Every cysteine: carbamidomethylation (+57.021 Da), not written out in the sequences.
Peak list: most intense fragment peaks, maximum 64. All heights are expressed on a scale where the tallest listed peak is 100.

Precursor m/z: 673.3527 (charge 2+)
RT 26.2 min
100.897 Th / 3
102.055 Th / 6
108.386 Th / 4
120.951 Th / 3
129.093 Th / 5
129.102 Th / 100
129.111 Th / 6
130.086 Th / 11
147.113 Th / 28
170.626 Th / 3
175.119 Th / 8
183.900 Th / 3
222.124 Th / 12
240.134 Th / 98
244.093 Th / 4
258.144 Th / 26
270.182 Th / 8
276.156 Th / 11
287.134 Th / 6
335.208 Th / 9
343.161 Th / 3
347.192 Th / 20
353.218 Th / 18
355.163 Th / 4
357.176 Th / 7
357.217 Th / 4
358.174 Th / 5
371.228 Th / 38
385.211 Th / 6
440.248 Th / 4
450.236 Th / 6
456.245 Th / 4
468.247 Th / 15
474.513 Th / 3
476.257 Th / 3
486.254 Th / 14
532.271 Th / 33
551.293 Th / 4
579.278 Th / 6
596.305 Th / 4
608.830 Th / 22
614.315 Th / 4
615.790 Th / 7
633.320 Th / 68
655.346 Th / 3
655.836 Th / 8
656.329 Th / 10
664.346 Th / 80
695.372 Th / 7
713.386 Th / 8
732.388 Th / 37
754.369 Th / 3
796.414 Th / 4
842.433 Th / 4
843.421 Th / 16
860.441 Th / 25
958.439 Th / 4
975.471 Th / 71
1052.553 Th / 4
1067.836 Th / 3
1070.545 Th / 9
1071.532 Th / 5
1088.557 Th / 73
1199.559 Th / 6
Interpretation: EKLDQVTGQAEK
Certainty: confident
Modifications: none | Calculated monoisotopic mass: 1344.6885 Da | Matched intensity: 86% | Bonds covered: 10 of 11 | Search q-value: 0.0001 | Taxon: Marchantia polymorpha | Measured neutral mass: 1344.691 Da | Order not fixed by the main ion series: G8-Q9
What each peak is:
100.897 Th / 3 = ?
102.055 Th / 6 = a1
108.386 Th / 4 = ?
120.951 Th / 3 = ?
129.093 Th / 5 = ?
129.102 Th / 100 = y1-H2O
129.111 Th / 6 = ?
130.086 Th / 11 = y1-NH3
147.113 Th / 28 = y1
170.626 Th / 3 = ?
175.119 Th / 8 = ?
183.900 Th / 3 = ?
222.124 Th / 12 = ?
240.134 Th / 98 = b2-H2O
244.093 Th / 4 = internal DQ
258.144 Th / 26 = b2
270.182 Th / 8 = ?
276.156 Th / 11 = y2
287.134 Th / 6 = internal TGQ
335.208 Th / 9 = ?
343.161 Th / 3 = internal DQV
347.192 Th / 20 = y3
353.218 Th / 18 = b3-H2O
355.163 Th / 4 = ?
357.176 Th / 7 = internal LDQ
357.217 Th / 4 = ?
358.174 Th / 5 = internal TGQA
371.228 Th / 38 = b3
385.211 Th / 6 = ?
440.248 Th / 4 = ?
450.236 Th / 6 = ?
456.245 Th / 4 = internal LDQV
468.247 Th / 15 = b4-H2O
474.513 Th / 3 = ?
476.257 Th / 3 = ?
486.254 Th / 14 = b4
532.271 Th / 33 = y5
551.293 Th / 4 = ?
579.278 Th / 6 = ?
596.305 Th / 4 = b5-H2O
608.830 Th / 22 = y11^2+
614.315 Th / 4 = b5
615.790 Th / 7 = ?
633.320 Th / 68 = y6
655.346 Th / 3 = ?
655.836 Th / 8 = ?
656.329 Th / 10 = ?
664.346 Th / 80 = p-H2O^2+
695.372 Th / 7 = b6-H2O
713.386 Th / 8 = b6
732.388 Th / 37 = y7
754.369 Th / 3 = ?
796.414 Th / 4 = b7-H2O
842.433 Th / 4 = y8-H2O
843.421 Th / 16 = y8-NH3
860.441 Th / 25 = y8
958.439 Th / 4 = y9-NH3
975.471 Th / 71 = y9
1052.553 Th / 4 = ?
1067.836 Th / 3 = ?
1070.545 Th / 9 = b10
1071.532 Th / 5 = y10-NH3
1088.557 Th / 73 = y10
1199.559 Th / 6 = ?

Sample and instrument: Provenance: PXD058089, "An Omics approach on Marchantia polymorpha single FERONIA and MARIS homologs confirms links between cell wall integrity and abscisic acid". Biological source: Marchantia polymorpha. Sample details: run type: fraction series; material: thallus with rhizoids; pooled conditions: Tak-1, Tak-2, Mpfer-1, Mpmri-1; extract: strong cation exchange fractionation; fraction: SCX fraction 5. Proteins were cut into peptides with trypsin. MS/MS on Q Exactive Plus, fragmentation by HCD.